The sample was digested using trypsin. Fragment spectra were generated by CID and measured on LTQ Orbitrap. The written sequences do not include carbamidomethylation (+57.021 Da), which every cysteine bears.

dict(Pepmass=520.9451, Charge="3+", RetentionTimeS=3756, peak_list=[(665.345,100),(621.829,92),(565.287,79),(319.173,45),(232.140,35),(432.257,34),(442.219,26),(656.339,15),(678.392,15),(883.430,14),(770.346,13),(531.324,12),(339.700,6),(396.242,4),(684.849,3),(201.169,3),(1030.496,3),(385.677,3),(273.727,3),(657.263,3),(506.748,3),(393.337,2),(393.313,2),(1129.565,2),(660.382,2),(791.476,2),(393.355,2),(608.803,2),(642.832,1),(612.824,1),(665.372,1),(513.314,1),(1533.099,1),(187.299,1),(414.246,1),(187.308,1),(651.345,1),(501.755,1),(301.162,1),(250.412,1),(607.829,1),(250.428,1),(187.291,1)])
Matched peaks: y5 678.392 | y5^2 339.700 | y6 791.476 | y6^2 396.242 | b6 770.346 | b6^2 385.677 | b7 883.430 | b7^2 442.219 | y5-H2O 660.382
Leading candidate: EQFLDHLLDRFK - low, 60%